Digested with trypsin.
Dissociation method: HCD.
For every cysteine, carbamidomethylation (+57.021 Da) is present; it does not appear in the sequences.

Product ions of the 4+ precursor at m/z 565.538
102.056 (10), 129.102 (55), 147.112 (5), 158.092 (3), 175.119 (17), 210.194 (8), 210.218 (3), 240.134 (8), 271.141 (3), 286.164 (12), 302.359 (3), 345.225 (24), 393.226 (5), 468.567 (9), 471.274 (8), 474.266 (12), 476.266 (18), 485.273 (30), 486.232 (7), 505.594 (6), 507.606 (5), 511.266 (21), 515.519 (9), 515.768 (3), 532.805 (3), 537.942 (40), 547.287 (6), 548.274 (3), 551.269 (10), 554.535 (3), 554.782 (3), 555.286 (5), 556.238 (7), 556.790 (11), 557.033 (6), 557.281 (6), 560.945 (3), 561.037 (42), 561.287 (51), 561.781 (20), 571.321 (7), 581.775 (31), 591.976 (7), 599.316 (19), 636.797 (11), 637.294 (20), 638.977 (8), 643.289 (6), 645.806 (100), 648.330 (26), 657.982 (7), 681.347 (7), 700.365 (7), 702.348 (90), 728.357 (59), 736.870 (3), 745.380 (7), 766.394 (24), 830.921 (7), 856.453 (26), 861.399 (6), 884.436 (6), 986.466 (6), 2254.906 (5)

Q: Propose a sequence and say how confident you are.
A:
* AERELEKLQNREDSSEGIR - 99%

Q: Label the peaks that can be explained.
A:
| m/z | ion |
|---|---|
| 175.119 | y1 |
| 345.225 | y3 |
| 474.266 | y4 |
| 648.330 | y6 |
| 581.775 | y10²⁺ |
| 645.806 | y11²⁺ |
| 702.348 | y12²⁺ |
| 468.567 | y12³⁺ |
| 766.394 | y13²⁺ |
| 511.266 | y13³⁺ |
| 830.921 | y14²⁺ |
| 591.976 | y15³⁺ |
| 515.519 | y17⁴⁺ |
| 486.232 | b4 |
| 599.316 | b5 |
| 728.357 | b6 |
| 856.453 | b7 |
| 485.273 | b8²⁺ |
| 537.942 | b13³⁺ |
| 638.977 | b16³⁺ |
| 986.466 | b17²⁺ |
| 657.982 | b17³⁺ |
| 158.092 | y1-NH3 |
| 636.797 | y11-H2O²⁺ |
| 637.294 | y11-NH3²⁺ |
| 476.266 | b8-H2O²⁺ |
| 884.436 | b15-H2O²⁺ |
| 571.321 | a5 |
| 700.365 | a6 |
| 561.037 | prec-H2O⁴⁺ |
| 561.287 | prec-NH3⁴⁺ |
| 102.056 | imm. E |
| 515.768 | y17⁴⁺ isotope |